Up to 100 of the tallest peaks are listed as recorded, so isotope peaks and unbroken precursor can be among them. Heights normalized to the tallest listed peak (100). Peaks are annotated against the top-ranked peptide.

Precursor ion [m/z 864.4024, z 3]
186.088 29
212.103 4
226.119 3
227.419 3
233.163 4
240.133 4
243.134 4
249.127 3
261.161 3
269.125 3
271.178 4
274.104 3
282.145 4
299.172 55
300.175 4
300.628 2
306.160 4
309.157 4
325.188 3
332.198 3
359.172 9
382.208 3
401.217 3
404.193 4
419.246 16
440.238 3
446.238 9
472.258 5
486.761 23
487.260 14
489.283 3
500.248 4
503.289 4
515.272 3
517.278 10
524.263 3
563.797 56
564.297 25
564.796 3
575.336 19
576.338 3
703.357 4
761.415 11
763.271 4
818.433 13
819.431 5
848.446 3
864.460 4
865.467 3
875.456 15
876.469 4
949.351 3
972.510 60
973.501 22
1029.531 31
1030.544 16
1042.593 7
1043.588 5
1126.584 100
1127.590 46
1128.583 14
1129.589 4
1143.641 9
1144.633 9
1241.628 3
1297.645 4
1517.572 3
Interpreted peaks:
b2 186.088
int(NP) 212.103
int(LF-CO) 233.163
int(LF) 261.161
int(GNP) 269.125
a3 271.178
int(TDG) 274.104
b3-NH3 282.145
b3 299.172
b3 iso1 300.175
y2 306.160
int(PGPG) 309.157
int(ALF) 332.198
int(AWT) 359.172
y3 419.246
b4 446.238
y9^2 486.761
y9^2 iso1 487.260
a5 489.283
b5-NH3 500.248
y10^2 515.272
b5 517.278
y11^2 563.797
y11^2 iso1 564.297
y11^2 iso2 564.796
y5 575.336
y5 iso1 576.338
b6 703.357
y6 761.415
y7 818.433
y7 iso1 819.431
y8 875.456
y9 972.510
y10 1029.531
y10 iso1 1030.544
y11 1126.584
y11 iso1 1127.590
y13 1297.645
Proposed peptides:
#1 NALFAWTDGAC[Carbamidomethyl]SGNPGPGGWGVLMR (99%)
Calculated monoisotopic mass: 2590.1845 Da
Precursor error: +0.3 ppm
Cleavages seen: 15 of 24
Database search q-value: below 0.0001
Protein: Ribonuclease H (rnhA, A1B840)
Order taken from the database: N1-A2, T7-S12, G13-N14, G21-V22, M24-R25

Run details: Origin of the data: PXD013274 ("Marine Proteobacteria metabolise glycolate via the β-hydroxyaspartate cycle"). Sample: Paracoccus denitrificans PD1222. Recorded for this sample: strain: PD1222; material: cells; time: mid-exponential phase; extract: SDS lysate, tryptic peptides (SP3). The peptides come from proteins digested with trypsin. Run on Q Exactive.